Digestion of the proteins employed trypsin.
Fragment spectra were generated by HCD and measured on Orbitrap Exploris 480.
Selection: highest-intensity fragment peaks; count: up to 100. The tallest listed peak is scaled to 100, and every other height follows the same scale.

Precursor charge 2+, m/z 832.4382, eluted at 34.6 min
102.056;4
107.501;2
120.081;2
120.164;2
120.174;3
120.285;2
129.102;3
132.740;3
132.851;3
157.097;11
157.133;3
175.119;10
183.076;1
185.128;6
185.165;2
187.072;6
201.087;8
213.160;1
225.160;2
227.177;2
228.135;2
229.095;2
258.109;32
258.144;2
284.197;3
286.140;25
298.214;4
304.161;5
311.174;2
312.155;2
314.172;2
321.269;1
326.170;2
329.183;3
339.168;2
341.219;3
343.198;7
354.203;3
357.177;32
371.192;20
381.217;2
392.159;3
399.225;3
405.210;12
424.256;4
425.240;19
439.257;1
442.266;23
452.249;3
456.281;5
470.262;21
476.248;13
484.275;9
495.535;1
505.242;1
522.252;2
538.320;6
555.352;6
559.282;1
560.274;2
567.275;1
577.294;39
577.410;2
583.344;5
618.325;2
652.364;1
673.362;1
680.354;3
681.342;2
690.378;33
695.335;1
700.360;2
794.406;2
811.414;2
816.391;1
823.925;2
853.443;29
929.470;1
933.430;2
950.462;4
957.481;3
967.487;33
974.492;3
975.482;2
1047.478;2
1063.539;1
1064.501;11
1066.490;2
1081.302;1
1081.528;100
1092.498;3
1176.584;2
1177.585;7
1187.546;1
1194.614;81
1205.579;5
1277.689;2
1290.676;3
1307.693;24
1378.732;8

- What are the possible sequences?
  * VGEALLNNYITATER: 99%

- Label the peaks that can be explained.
  - y1, 175.119
- y2, 304.161
- y3, 405.210
- y4, 476.248
- y5, 577.294
- y6, 690.378
- y7, 853.443
- y8, 967.487
- y9, 1081.528
- y10, 1194.614
- y11, 1307.693
- y12, 1378.732
- b2, 157.097
- b3, 286.140
- b4, 357.177
- b5, 470.262
- b6, 583.344
- b9, 974.492
- y5-H2O, 559.282
- y5-NH3, 560.274
- y8-NH3, 950.462
- y9-NH3, 1064.501
- y10-NH3, 1177.585
- y11-NH3, 1290.676
- b4-H2O, 339.168
- b5-H2O, 452.249
- b7-NH3, 680.354
- b8-NH3, 794.406
- a2, 129.102
- a3, 258.144
- a4, 329.183
- a5, 442.266
- a6, 555.352
- p-NH3^2, 823.925
- internal AL-CO, 157.133
- internal EA-H2O, 183.076
- internal AL, 185.128
- internal GE, 187.072
- internal EA, 201.087
- internal LL, 227.177
- internal LN, 228.135
- internal NN, 229.095
- internal GEA, 258.109
- internal ALL, 298.214
- internal EAL, 314.172
- internal LLN, 341.219
- internal GEAL, 371.192
- internal NNY, 392.159
- internal LNNY, 505.242
- Imm-E, 102.056

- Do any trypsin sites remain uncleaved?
  No missed sites.